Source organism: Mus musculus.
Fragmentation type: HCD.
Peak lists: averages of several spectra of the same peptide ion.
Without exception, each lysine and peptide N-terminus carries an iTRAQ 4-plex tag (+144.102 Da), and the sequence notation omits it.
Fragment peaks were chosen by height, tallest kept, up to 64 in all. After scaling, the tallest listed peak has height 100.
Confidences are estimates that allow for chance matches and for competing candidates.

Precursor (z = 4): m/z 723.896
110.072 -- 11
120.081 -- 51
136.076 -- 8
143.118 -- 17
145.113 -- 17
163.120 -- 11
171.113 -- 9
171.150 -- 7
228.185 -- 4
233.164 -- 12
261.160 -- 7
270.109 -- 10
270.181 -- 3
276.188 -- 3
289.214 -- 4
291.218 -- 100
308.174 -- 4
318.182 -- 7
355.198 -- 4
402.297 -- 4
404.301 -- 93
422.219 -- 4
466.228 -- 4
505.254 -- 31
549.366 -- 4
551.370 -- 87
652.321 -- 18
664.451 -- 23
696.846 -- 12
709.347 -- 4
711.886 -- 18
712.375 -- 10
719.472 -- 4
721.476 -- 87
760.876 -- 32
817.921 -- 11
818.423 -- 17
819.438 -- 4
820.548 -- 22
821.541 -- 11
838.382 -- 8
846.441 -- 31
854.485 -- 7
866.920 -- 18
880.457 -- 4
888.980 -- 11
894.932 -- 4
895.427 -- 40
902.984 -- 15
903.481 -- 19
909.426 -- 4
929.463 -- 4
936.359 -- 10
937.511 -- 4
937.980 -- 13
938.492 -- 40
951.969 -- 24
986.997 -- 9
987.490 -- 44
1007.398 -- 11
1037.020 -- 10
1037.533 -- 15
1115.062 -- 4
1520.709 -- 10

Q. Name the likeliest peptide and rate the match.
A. YNT[+79.9663]FGEALKQPDGIAVVGIFLK
Estimated probability: 99%

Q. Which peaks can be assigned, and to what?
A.
- y1, 291.218
- y2, 404.301
- y3, 551.370
- y3²⁺, 276.188
- y4, 664.451
- y5, 721.476
- y6, 820.548
- b1, 308.174
- b2, 422.219
- b6, 936.359
- b7, 1007.398
- b9²⁺, 696.846
- b10²⁺, 760.876
- b12²⁺, 866.920
- b13²⁺, 895.427
- b14²⁺, 951.969
- b15²⁺, 987.490
- b16²⁺, 1037.020
- b18²⁺, 1115.062
- b3-H3PO4, 505.254
- b4-H3PO4, 652.321
- b5-H3PO4, 709.347
- b6-H3PO4, 838.382
- b7-H3PO4, 909.426
- b10-H3PO4²⁺, 711.886
- b12-H3PO4²⁺, 817.921
- b13-H3PO4²⁺, 846.441
- b14-H3PO4²⁺, 902.984
- b15-H3PO4²⁺, 938.492
- int. GI-CO, 143.118
- int. GI, 171.113
- int. IF-CO, 233.164
- int. IF, 261.160
- int. PDG, 270.109
- int. AVV, 270.181
- int. GIF, 318.182
- imm. F, 120.081
- imm. Y, 136.076
- whole tag, 145.113
- b10-H3PO4²⁺ 13C, 712.375
- b12-H3PO4²⁺ 13C, 818.423
- y6 13C, 821.541
- b14-H3PO4²⁺ 13C, 903.481
- b16²⁺ 13C, 1037.533

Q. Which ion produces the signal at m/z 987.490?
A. m/z 987.490 is assigned as b15²⁺, that is, the first 15 residues (YNTFGEALKQPDGIA), charge 2+.

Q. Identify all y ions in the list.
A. y1, y2, y3, y4, y5 and y6.

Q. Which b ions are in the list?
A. b1, b2, b6, b7, b9, b10, b12, b13, b14, b15, b16 and b18.